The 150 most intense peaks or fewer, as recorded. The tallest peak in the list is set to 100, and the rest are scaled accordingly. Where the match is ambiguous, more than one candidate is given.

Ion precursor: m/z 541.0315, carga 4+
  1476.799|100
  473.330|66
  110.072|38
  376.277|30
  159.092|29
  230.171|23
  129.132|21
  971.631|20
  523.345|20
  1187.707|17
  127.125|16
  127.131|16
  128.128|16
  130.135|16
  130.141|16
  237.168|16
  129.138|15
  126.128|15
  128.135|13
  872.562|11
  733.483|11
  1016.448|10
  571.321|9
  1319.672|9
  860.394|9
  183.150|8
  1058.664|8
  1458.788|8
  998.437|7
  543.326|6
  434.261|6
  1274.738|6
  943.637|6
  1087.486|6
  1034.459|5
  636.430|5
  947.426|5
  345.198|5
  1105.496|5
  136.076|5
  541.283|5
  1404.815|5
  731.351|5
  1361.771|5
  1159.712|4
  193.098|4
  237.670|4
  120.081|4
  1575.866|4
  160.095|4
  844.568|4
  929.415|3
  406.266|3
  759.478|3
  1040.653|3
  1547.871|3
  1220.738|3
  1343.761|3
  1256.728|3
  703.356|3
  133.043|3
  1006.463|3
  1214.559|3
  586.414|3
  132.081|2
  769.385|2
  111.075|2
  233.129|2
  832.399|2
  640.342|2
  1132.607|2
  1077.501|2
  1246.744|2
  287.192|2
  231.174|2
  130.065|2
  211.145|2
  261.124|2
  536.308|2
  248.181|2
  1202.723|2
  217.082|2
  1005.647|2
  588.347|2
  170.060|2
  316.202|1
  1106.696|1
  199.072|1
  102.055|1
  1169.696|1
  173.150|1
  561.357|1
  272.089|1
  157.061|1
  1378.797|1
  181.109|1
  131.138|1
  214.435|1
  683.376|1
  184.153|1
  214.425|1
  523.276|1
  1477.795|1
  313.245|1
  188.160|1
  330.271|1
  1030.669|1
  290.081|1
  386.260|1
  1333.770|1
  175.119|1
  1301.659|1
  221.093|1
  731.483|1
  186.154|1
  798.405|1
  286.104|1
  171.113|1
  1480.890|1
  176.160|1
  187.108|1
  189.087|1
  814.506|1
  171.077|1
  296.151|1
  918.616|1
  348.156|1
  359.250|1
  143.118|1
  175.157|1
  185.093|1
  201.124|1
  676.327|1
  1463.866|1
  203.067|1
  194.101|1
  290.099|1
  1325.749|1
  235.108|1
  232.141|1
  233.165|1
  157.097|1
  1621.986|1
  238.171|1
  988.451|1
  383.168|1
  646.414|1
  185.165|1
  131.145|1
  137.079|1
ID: [+229.1629]-GFHC[+57.0215]ESSAHWPIFK[+229.1629] (confidence 99%)
Modifications: a TMT 6/10/11-plex tag on the N-terminus, carbamidomethylation on C4 and a TMT 6/10/11-plex tag on K14 | Molecular formula: C95[13C]8H147N23[15N]2O24S | Precursor error: -0.5 ppm | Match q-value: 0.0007
Peaks accounted for: 376.277 y1 | 523.345 y2 | 636.430 y3 | 733.483 y4 | 287.192 b1 | 434.261 b2 | 571.321 b3 | 731.351 b4 | 860.394 b5 | 947.426 b6 | 1034.459 b7 | 1105.496 b8 | 359.250 y1-NH3 | 929.415 b6-H2O | 1016.448 b7-H2O | 1087.486 b8-H2O | 406.266 a2 | 543.326 a3 | 703.356 a4 | 832.399 a5 | 1006.463 a7 | 1077.501 a8 | 383.168 internal SSAH | 102.055 immonium E | 110.072 immonium H | 120.081 immonium F | 133.043 immonium C(cam) | 159.092 immonium W | 230.171 intact tag | 126.128 tag reporter | 127.125 tag reporter | 127.131 tag reporter | 128.128 tag reporter | 128.135 tag reporter | 129.132 tag reporter | 129.138 tag reporter | 130.135 tag reporter | 130.141 tag reporter | 131.138 tag reporter | 131.145 tag reporter | 111.075 immonium H 13C | 160.095 immonium W 13C | 231.174 intact tag 13C

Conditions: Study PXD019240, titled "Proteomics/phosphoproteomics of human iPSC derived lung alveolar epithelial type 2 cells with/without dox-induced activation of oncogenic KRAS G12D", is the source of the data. This sample is of Homo sapiens origin. The sample: strain: iPSC line with NKX2-1 GFP and SFTPC tdTomato reporters; material: iPSC-derived alveolar epithelial type 2 cells; genotype: doxycycline-inducible KRAS G12D in AAVS1; extract: whole proteome; tmt mix: doxycycline vs vehicle. Proteins were cut into peptides with trypsin. Instrument for these spectra: Q Exactive HF-X. Multiply charged fragments may be listed at their singly charged m/z, since the data were charge-deconvoluted.